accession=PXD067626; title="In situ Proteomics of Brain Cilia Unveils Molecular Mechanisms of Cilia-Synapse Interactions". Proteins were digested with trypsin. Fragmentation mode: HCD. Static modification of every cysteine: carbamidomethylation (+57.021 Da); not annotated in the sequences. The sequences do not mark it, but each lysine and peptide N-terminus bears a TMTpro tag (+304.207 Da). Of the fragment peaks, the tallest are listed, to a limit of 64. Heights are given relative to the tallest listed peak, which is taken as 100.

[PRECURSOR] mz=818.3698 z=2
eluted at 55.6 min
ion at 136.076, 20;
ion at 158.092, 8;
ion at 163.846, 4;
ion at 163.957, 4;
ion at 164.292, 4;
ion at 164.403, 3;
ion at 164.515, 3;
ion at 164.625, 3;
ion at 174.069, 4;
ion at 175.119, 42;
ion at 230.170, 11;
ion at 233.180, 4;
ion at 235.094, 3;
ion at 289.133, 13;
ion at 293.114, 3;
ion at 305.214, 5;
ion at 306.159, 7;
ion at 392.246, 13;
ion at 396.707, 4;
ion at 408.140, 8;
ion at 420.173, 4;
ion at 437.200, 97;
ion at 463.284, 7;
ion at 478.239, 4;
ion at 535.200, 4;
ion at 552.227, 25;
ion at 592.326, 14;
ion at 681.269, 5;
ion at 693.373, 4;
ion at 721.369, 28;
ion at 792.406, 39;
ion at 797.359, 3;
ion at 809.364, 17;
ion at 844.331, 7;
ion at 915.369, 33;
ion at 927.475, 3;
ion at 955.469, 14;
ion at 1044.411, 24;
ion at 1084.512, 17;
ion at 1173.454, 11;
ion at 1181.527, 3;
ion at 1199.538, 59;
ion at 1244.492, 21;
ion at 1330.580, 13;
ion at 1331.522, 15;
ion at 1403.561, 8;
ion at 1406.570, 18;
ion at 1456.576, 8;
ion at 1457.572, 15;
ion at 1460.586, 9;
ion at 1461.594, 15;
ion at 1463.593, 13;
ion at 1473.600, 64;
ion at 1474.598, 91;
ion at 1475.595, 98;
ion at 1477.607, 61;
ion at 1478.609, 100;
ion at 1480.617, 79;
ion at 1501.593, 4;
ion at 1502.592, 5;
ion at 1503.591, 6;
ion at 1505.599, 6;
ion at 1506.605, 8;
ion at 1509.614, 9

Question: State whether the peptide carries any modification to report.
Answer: Negative.

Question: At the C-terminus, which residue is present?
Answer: R, arginine.

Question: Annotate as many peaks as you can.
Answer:
mz,ion
175.119,y1
306.159,y2
437.200,y3
552.227,y4
681.269,y5
844.331,y6
915.369,y7
1044.411,y8
1173.454,y9
1244.492,y10
392.246,b1
463.284,b2
592.326,b3
721.369,b4
792.406,b5
955.469,b6
1084.512,b7
1199.538,b8
1330.580,b9
158.092,y1-17
289.133,y2-17
420.173,y3-17
535.200,y4-17
1181.527,b8-18
693.373,a4
927.475,a6
809.364,prec-18(2+)
293.114,int YE
408.140,int YED
136.076,immonium Y
305.214,intact tag

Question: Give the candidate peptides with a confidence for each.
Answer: SAEEAYEDMMR, near certain, 99%

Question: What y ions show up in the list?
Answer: y1, y2, y3, y4, y5, y6, y7, y8, y9 and y10.

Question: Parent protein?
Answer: Protein bassoon (Bsn, O88737), residues 1193 to 1203.